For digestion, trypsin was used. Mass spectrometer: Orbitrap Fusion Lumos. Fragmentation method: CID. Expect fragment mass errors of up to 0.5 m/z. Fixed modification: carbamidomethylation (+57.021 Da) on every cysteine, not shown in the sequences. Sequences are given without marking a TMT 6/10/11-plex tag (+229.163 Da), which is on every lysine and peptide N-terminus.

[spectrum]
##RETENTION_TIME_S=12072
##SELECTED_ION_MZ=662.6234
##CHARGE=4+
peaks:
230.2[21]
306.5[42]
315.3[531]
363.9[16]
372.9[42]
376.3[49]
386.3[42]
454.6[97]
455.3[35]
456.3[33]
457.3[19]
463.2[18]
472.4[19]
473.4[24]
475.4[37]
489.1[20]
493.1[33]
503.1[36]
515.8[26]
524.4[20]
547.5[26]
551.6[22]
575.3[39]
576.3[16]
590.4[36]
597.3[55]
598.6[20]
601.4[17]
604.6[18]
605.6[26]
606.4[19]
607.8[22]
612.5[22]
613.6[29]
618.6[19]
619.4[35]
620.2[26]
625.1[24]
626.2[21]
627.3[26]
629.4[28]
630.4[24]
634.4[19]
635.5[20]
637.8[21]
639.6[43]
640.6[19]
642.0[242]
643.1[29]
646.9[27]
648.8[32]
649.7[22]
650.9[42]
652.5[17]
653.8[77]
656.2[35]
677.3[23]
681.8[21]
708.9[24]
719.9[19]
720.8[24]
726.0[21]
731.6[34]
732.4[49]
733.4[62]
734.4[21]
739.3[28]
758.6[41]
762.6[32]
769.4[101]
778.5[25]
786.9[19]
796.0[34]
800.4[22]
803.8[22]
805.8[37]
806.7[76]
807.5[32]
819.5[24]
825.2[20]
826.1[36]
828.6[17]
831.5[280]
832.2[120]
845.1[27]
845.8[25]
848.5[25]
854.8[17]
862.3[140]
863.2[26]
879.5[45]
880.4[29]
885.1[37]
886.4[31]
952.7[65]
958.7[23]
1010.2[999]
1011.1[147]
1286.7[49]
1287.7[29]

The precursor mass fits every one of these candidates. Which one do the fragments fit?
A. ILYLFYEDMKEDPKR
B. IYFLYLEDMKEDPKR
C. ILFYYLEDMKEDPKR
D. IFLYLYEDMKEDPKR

It's A: ILYLFYEDMKEDPKR. b and y ions matched to peaks: 23 for A, 14 for B, 15 for C and 17 for D.

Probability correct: 99%
Peak assignments: 315.3 a1 or y3 2+, 454.6 y7 3+, 619.4 b3, 629.4 y3, 732.4 b4, 769.4 y14 3+, 879.5 b5, 880.4 b5 13C, 885.1 y10 2+, 1010.2 b12 2+, 1286.7 b8, 1287.7 b8 13C